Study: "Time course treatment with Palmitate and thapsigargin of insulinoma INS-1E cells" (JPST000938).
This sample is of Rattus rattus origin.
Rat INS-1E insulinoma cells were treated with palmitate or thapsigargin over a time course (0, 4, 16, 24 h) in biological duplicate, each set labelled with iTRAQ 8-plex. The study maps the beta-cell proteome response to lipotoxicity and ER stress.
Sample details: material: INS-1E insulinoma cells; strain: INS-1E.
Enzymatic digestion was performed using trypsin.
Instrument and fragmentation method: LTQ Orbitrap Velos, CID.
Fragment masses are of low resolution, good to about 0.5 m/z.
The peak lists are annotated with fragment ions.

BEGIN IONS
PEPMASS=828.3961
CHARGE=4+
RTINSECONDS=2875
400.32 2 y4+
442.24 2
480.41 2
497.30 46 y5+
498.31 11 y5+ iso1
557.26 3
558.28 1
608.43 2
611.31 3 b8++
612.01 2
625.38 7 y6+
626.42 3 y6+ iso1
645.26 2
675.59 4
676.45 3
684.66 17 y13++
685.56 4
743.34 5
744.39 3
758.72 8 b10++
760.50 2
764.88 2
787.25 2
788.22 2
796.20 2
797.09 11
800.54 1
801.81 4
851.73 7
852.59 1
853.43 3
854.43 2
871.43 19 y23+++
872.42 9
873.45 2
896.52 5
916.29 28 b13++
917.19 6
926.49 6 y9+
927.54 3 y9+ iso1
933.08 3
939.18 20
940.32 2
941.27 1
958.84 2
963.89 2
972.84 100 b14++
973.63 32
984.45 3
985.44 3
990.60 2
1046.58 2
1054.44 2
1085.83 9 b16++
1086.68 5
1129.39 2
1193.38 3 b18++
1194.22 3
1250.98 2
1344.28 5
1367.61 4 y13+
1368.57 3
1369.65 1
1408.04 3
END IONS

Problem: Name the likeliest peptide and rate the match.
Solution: [iTRAQ8plex]-AVQPHQQQM[Oxidation]FGEELPESQDGEQPGPAR
Probability: 99%

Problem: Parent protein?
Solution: RNA polymerase II subunit A C-terminal domain phosphatase (Ctdp1, A0A0G2K0J7, Rattus norvegicus), residues 868 to 894.